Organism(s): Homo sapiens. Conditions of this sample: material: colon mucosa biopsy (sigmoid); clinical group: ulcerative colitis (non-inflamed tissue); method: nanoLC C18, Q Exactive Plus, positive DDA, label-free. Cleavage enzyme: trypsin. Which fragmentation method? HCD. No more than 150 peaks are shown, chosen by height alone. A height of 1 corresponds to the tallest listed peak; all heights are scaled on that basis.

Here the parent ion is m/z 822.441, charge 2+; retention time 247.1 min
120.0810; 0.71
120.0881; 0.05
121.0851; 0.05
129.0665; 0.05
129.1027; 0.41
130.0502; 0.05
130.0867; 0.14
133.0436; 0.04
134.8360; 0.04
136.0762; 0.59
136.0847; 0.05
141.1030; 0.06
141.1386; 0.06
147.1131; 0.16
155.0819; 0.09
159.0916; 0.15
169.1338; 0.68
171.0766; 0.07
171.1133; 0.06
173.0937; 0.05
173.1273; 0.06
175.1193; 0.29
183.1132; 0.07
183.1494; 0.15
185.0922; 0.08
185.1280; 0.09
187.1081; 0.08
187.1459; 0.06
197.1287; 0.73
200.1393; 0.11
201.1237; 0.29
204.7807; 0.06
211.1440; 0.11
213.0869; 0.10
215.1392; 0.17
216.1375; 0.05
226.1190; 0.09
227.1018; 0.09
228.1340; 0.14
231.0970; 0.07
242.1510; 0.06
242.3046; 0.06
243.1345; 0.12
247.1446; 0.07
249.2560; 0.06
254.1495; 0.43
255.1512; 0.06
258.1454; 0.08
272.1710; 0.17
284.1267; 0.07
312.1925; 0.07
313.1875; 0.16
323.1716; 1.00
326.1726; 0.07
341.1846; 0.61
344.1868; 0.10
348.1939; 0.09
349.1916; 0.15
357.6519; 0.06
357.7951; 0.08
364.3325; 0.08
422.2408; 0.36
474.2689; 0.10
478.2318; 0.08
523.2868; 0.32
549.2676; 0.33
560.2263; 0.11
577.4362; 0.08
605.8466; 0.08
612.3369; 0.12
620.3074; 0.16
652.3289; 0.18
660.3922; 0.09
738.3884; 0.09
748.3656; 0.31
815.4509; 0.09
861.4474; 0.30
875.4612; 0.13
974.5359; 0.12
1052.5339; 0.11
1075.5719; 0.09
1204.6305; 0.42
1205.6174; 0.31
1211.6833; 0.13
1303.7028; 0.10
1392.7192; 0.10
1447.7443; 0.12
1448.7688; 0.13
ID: [Acetyl]-VAGAVTELIQAAEAMK
Posterior probability: 0.99
Alternative assignments: none found
Mods: acetylation on the N-terminus
Chemical formula: C71H122N18O24S
Calculated mass: 1642.8600 Da
Bond coverage: 10 of 15
Organism: Homo sapiens
Measured neutral mass: 1642.867 Da
Order not fixed by the main ion series: V1-A4, T6-E7, A14-M15
What each peak is:
- y1-H2O, 129.1027
- y1-NH3, 130.0867
- y1, 147.1131
- a2, 185.1280
- internal GAV, 228.1340
- a3, 242.1510
- a4, 313.1875
- b4-H2O, 323.1716
- b4, 341.1846
- y3, 349.1916
- b5-H2O, 422.2408
- y4, 478.2318
- b6-H2O, 523.2868
- y5, 549.2676
- y6, 620.3074
- b7-H2O, 652.3289
- y7, 748.3656
- y8, 861.4474
- y9, 974.5359
- y11, 1204.6305
- y12, 1303.7028